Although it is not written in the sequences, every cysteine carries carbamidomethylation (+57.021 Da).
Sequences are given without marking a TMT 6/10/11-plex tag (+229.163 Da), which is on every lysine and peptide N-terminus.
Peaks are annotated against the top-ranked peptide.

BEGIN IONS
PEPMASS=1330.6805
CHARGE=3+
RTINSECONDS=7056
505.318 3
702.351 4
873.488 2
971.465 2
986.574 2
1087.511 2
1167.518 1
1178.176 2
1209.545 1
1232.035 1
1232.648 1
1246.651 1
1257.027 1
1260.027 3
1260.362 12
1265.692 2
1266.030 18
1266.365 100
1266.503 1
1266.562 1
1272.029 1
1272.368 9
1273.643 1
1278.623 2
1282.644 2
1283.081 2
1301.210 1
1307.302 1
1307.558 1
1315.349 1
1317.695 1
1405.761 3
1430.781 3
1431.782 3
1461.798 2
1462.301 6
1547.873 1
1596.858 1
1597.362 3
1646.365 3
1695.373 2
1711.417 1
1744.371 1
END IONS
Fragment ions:
* 505.318 = y2
* 702.351 = b4
* 873.488 = y6-H3PO4
* 971.465 = y6
* 986.574 = y7-H3PO4
* 1317.695 = b7
* 1430.781 = b8
* 1431.782 = b8 isotope
Rank 1: EVEDKEEIPINELKENQT(+79.97)IS(+79.97)LADEK
Conf.: 0.90
Molecular formula: C156[13C]16H287N35[15N]4O63P2; Matched intensity: 9%; Backbone bonds with an ion: 5 of 24; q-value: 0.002; Protein match: Inner membrane complex protein 1g, putative (PF3D7_0525800, Q8I3K7); Residues: 172-196

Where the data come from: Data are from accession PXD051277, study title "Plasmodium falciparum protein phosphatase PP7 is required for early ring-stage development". The sample material stems from Plasmodium falciparum 3D7. Sample conditions: strain: 3D7 DiCre PP7-HA:loxP; material: schizonts (saponin-lysed parasite pellet); medium: RPMI 1640 with Albumax II in human erythrocytes; extract: SMOAC phosphopeptide enrichment, basic reversed-phase fractionation; tmt channels: vehicle (DMSO) vs rapamycin-induced PP7 disruption, 5 each; fraction: fraction 4. Protease for the digest: trypsin. The mass spectrometer used was Orbitrap Eclipse, with CID as the fragmentation method.